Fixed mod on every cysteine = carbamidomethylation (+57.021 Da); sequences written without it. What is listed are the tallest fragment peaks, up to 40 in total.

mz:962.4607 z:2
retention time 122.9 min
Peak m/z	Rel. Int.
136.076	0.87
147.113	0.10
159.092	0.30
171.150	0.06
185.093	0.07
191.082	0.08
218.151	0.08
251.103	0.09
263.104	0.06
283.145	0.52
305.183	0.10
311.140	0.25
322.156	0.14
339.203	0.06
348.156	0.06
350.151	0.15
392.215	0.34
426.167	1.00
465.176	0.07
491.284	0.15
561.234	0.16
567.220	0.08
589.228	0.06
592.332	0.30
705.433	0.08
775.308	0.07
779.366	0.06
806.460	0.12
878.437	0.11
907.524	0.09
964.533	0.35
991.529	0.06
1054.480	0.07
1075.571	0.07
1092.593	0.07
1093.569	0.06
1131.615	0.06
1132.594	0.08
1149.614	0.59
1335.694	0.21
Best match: YFDYWGQGTTITVSSAK - toss-up, 50% or YFDYWGQGTTLTVSSAK - toss-up, 50%
Labelled peaks, assuming the first: 426.167 -> b(3) | 136.076 -> immonium Y | 1149.614 -> y(12) | 283.145 -> a(2) | 964.533 -> y(10) | 392.215 -> y(4) | 159.092 -> immonium W | 592.332 -> y(6) | 311.140 -> b(2) | 1335.694 -> y(13) | 561.234 -> a(4) | 491.284 -> y(5) | 350.151 -> internal YW | 322.156 -> internal YW-CO | 806.460 -> y(8) | 305.183 -> y(3) | 147.113 -> y(1) | 218.151 -> y(2) | 1132.594 -> y(12)-NH3 | 465.176 -> internal DYW | 1092.593 -> y(11) | 1075.571 -> y(11)-NH3 | 775.308 -> b(5) | 263.104 -> internal FD | 589.228 -> b(4)

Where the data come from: The protease used was trypsin. The peptide ions were fragmented by HCD; the mass spectrometer was Q Exactive HF.